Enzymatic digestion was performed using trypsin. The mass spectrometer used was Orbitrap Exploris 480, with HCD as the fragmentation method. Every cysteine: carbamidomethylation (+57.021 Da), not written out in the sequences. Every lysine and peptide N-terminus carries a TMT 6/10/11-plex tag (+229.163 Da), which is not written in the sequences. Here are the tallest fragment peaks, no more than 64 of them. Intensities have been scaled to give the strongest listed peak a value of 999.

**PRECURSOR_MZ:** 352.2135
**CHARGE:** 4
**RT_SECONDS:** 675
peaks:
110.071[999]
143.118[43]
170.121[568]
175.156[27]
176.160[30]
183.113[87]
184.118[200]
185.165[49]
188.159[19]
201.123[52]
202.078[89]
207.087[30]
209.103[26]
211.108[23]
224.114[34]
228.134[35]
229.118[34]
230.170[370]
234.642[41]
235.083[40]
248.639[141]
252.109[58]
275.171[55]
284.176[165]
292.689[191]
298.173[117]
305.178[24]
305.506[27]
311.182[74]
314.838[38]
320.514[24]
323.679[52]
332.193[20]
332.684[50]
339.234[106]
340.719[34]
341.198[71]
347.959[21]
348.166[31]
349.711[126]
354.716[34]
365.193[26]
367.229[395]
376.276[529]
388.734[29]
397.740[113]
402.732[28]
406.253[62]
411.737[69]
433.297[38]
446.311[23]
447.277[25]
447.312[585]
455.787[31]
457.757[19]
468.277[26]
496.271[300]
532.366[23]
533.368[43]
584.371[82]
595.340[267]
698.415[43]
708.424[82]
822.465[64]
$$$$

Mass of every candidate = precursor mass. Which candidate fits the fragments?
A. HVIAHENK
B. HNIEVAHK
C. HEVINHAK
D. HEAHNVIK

The answer is HEVINHAK, option C.

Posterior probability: 99%
Labelled peaks: imm(H) 110.071, b1(2+) 184.118, int(EV-CO) 201.123, int(HA) 209.103, int(EV-H2O) 211.108, int(NH-CO) 224.114, int(IN) 228.134, int(EV) 229.118, cleaved tag 230.170, b2(2+) 248.639, int(NH) 252.109, y3-NH3(2+) 284.176, y3(2+) 292.689, b3(2+) 298.173, b6(3+) 320.514, a1 339.234, y4-NH3(2+) 341.198, p-NH3(4+) 347.959, y4(2+) 349.711, b4(2+) 354.716, int(INH) 365.193, b1 367.229, y1 376.276, y5-NH3(2+) 397.740, b5-H2O(2+) 402.732, y5(2+) 406.253, b5(2+) 411.737, y6-NH3(2+) 447.277, y2 447.312, y6(2+) 455.787, a2 468.277, b2 496.271, y3 584.371, b3 595.340, y4 698.415, b4 708.424, b5 822.465